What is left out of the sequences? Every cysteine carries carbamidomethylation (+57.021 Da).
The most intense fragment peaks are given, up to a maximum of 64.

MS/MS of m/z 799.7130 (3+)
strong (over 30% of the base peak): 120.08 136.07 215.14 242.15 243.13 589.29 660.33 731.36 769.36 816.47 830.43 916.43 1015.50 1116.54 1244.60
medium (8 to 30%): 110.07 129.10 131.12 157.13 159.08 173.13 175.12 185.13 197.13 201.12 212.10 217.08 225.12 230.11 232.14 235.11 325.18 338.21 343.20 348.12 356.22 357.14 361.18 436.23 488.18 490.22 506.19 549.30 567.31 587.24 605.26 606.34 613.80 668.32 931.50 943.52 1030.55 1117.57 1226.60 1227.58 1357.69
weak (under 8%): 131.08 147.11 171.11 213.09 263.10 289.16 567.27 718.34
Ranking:
1) DFGYDVSDYYQIDPLFGNLR 0.90
PTMs: none
Monoisotopic mass: 2396.0961 Da
Backbone bonds with an ion: 5 of 19
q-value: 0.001
Residues the ladder does not order: D1-F2, G3-I12, P14-L15, F16-L19
Peak assignments: 120.08 immonium F; 136.07 immonium Y; 175.12 y1+; 235.11 a2+; 263.10 b2+; 606.34 y5+; 816.47 y7+; 931.50 y8+
Likely co-fragmented peptide: EIIQTVFTTMFNR [z=2] - 243.13 b2+; 289.16 y2+; 356.22 b3+; 436.23 y3+; 567.27 y4+; 668.32 y5+; 769.36 y6+; 916.43 y7+; 1015.50 y8+; 1116.54 y9+; 1244.60 y10+; 1357.69 y11+

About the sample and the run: The material is from Trichoplax sp. H2. Sample conditions: material: whole animals. Protein cleavage by trypsin. Fragment spectra were generated by HCD and measured on Q Exactive.